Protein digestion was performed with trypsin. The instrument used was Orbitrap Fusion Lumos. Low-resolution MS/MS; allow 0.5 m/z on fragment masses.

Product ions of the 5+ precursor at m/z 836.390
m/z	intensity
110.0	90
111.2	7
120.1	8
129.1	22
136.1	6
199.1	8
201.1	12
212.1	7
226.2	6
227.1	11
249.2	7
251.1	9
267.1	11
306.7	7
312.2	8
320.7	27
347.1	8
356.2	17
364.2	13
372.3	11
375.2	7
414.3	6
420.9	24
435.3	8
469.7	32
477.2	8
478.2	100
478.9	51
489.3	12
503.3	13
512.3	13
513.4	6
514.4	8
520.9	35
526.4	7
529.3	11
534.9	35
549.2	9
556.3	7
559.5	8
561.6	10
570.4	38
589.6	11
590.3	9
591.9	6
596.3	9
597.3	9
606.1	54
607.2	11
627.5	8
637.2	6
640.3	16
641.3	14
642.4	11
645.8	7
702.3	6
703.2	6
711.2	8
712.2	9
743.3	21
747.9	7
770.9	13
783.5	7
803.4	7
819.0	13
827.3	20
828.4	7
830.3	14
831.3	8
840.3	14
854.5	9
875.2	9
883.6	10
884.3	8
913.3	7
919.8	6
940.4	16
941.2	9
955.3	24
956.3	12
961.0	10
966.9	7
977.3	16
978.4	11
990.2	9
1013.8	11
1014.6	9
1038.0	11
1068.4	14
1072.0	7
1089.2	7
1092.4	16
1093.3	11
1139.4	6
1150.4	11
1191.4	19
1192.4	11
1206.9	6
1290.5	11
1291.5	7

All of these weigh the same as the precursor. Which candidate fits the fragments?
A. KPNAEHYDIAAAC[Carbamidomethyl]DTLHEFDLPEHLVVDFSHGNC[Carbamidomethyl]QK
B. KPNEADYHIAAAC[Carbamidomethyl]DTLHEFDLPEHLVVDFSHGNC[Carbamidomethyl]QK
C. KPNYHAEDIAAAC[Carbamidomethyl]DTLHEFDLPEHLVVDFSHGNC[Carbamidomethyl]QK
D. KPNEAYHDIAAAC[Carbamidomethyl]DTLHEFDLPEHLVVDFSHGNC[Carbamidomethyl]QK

Option C: KPNYHAEDIAAAC[Carbamidomethyl]DTLHEFDLPEHLVVDFSHGNC[Carbamidomethyl]QK. The counts of b and y ions that match are 38 for A, 37 for B, 43 for C and 40 for D.

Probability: 0.99
Annotation: 549.2 (y4+) | 606.1 (y5+) | 743.3 (y6+) | 372.3 (y6++) | 830.3 (y7+) | 977.3 (y8+) | 489.3 (y8++) | 1092.4 (y9+) | 1191.4 (y10+) | 596.3 (y10++) | 1290.5 (y11+) | 645.8 (y11++) | 702.3 (y12++) | 770.9 (y13++) | 940.4 (y16++) | 226.2 (b2+) | 503.3 (b4+) | 640.3 (b5+) | 320.7 (b5++) | 711.2 (b6+) | 356.2 (b6++) | 840.3 (b7+) | 420.9 (b7++) | 955.3 (b8+) | 478.2 (b8++) | 1068.4 (b9+) | 534.9 (b9++) | 1139.4 (b10+) | 570.4 (b10++) | 312.2 (a3+) | 110.0 (imm(H)) | 120.1 (imm(F)) | 136.1 (imm(Y)) | 607.2 (y5+ isotope) | 831.3 (y7+ isotope) | 956.3 (b8+ isotope) | 978.4 (y8+ isotope) | 1093.3 (y9+ isotope) | 1192.4 (y10+ isotope) | 1291.5 (y11+ isotope)